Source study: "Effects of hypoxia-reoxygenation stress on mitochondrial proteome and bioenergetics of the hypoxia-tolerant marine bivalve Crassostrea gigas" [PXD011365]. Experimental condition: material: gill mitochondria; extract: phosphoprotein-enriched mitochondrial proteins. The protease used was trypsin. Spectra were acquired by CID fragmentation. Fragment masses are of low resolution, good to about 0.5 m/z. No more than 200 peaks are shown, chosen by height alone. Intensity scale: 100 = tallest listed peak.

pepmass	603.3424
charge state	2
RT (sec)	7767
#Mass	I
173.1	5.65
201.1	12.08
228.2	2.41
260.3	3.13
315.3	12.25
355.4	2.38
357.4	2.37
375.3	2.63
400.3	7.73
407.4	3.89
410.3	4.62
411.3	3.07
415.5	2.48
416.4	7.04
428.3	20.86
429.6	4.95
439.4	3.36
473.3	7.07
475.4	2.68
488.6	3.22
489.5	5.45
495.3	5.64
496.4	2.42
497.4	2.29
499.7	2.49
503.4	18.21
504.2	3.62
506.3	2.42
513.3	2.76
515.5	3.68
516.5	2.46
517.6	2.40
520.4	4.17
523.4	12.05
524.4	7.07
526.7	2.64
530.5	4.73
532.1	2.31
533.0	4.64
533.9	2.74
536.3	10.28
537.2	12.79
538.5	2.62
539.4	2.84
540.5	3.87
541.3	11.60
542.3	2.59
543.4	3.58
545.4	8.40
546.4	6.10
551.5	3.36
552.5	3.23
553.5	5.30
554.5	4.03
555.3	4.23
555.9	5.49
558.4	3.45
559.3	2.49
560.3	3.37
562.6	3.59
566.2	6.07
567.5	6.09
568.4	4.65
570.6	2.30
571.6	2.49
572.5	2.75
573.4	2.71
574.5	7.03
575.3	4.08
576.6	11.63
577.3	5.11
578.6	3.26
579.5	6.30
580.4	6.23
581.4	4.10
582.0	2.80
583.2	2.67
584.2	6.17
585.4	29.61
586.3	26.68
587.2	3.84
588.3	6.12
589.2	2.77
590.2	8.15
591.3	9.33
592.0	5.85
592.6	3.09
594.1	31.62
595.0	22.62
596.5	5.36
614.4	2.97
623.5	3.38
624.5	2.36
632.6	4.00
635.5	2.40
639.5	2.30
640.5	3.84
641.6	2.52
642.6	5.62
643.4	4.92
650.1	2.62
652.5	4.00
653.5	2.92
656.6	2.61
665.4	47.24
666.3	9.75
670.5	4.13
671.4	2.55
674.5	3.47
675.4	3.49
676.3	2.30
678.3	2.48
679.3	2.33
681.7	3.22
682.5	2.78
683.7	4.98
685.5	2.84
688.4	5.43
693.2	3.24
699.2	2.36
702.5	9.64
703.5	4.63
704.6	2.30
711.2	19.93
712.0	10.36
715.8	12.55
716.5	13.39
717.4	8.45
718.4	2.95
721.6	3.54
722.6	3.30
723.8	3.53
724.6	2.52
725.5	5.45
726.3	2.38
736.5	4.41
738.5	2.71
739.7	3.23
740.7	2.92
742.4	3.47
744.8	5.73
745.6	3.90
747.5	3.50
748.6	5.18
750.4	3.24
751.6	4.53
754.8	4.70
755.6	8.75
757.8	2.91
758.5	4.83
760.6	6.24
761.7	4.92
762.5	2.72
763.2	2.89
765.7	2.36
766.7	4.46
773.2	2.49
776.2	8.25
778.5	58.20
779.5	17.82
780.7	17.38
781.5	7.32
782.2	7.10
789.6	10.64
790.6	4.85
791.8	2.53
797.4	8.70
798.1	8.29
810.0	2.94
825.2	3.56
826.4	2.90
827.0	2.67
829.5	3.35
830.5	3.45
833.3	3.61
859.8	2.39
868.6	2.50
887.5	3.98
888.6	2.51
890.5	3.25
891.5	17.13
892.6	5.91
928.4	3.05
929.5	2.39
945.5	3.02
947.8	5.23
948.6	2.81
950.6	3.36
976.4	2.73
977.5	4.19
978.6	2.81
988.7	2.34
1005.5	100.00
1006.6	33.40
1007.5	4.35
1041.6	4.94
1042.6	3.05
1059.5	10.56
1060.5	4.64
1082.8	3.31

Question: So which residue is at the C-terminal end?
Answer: Lysine (K).

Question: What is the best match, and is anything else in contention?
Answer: TVNLIEEFIK [99%]

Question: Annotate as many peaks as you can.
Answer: a(2) at 173.1; b(2) at 201.1; y(2) at 260.3; b(3) at 315.3; b(4) at 428.3; y(8)^2 at 503.4; b(5)-18 at 523.4; y(4) at 536.3; b(5) at 541.3; b(5) isotope at 542.3; parent-18^2 at 594.1; y(5) at 665.4; y(5) isotope at 666.3; y(6) at 778.5; y(6) isotope at 779.5; y(7) at 891.5; y(7) isotope at 892.6; y(8) at 1005.5; y(8) isotope at 1006.6; b(9) at 1059.5; b(9) isotope at 1060.5

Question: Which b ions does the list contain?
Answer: b2, b3, b4, b5 and b9.

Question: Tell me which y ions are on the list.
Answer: y2, y4, y5, y6, y7 and y8.